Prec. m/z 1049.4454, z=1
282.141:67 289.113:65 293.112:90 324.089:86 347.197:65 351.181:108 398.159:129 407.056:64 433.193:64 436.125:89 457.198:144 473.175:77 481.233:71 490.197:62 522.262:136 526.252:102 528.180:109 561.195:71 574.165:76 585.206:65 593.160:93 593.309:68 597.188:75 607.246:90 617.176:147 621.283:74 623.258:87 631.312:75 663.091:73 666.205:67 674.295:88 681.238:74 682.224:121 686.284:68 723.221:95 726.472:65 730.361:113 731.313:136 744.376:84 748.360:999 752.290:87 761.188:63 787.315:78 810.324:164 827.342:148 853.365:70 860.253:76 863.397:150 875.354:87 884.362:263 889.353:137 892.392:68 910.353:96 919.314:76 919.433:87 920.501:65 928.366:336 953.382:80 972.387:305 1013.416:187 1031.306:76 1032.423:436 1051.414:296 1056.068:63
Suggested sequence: GEDPEGNKGF
Posterior probability: 99%
Modified residues: none
Theoretical neutral mass: 1048.4462 Da
Mass error: -7.7 ppm
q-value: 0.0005
Protein: Protein capicua homolog (CIC, Q96RK0)
Observed mass: 1048.438 Da
Order taken from the database: G1-E2, P4-E5, N7-K8
Explained peaks: 398.16 int(PEGN) | 522.26 y5 | 526.25 int(PEGNK) | 528.18 b5 | 585.21 b6 | 681.24 b7-H2O | 682.22 b7-NH3 | 731.31 y7-NH3 | 748.36 y7 | 810.32 b8-NH3 | 827.34 b8 | 863.40 y8 | 884.36 b9 | 1032.42 precursor-NH3

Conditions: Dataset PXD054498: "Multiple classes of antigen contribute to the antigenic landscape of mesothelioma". Origin (species): Homo sapiens. The peptides were not produced by a protease digestion step. Spectra from Bruker Daltonics timsTOF series.